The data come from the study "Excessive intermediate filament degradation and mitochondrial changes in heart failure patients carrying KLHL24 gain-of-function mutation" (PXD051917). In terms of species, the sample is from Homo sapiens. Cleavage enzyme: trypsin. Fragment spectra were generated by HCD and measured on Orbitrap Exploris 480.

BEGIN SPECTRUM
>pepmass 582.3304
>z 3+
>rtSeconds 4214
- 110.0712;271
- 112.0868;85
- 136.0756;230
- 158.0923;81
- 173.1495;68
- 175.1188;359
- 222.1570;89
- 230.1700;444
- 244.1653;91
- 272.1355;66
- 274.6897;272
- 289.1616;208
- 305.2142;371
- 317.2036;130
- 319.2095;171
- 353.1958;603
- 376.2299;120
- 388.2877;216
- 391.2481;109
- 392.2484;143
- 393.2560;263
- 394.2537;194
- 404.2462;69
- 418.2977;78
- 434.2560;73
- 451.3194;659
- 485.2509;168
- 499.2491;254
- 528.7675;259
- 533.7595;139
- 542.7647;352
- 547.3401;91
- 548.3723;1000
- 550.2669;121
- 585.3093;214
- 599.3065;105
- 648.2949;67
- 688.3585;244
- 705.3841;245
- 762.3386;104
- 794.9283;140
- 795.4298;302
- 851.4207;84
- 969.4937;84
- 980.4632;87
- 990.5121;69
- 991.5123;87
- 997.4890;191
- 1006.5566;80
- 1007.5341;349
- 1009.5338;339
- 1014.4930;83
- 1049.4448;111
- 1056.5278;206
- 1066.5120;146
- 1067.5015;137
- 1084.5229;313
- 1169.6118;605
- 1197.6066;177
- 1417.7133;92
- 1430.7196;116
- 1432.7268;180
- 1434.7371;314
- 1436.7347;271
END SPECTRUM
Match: [TMTpro]-REDYESLPK[TMTpro]
Confidence in the match: 0.99
PTMs: a TMTpro tag on the N-terminus and a TMTpro tag on K9; Elemental formula: C65[13C]14H127N15[15N]4O24; Theoretical neutral mass: 1743.9652 Da; Precursor mass error: +2.4 ppm; Share of listed intensity explained: 49%; Cleavages seen: 5 of 8; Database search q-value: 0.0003; Organism: Homo sapiens; Neutral mass: 1743.969 Da
Matched peaks:
- Imm-R-NH3, 112.0868
- Imm-Y, 136.0756
- y2(2+), 274.6897
- intact tag, 305.2142
- b3(2+), 353.1958
- y1, 451.3194
- b5(2+), 499.2491
- b6-H2O(2+), 533.7595
- b6(2+), 542.7647
- y2, 548.3723
- b7(2+), 599.3065
- b3-NH3, 688.3585
- b3, 705.3841
- b4-NH3, 851.4207
- a5, 969.4937
- b5-NH3, 980.4632
- b5, 997.4890
- a6, 1056.5278
- b6-H2O, 1066.5120
- b6-NH3, 1067.5015
- b6, 1084.5229
- a7, 1169.6118
- b7, 1197.6066